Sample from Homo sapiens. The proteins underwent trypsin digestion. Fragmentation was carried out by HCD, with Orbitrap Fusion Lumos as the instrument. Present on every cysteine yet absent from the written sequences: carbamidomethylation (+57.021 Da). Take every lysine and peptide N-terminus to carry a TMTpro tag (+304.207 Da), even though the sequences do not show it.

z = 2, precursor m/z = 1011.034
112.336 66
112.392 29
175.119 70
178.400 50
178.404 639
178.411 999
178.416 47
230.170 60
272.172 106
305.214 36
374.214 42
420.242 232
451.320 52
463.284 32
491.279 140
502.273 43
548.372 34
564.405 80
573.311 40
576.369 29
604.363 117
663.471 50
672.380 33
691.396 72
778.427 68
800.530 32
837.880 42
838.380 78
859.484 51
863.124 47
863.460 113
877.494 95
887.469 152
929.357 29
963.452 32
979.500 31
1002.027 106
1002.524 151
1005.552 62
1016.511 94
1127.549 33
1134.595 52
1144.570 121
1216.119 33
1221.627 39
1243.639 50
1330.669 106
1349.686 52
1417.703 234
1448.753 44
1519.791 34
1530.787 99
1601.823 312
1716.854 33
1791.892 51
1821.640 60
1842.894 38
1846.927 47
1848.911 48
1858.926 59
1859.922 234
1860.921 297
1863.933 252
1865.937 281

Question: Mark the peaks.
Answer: 175.12 y1; 305.21 tag ion; 374.21 y3; 420.24 b1; 463.28 a2; 491.28 b2; 502.27 y4; 573.31 y5; 576.37 a3; 604.36 b3; 672.38 y6; 691.40 b4; 778.43 b5; 859.48 b6-H2O; 877.49 b6; 887.47 y8; 1002.03 prec-H2O++; 1002.52 prec-NH3++; 1005.55 b7; 1016.51 y9; 1127.55 y10-NH3; 1134.60 b8; 1144.57 y10; 1221.63 b9; 1243.64 y11; 1330.67 y12; 1349.69 b10; 1417.70 y13; 1448.75 b11; 1519.79 b12; 1530.79 y14; 1601.82 y15

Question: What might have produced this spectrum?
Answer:
  DALSSVQESQVAQQAR, probability 99%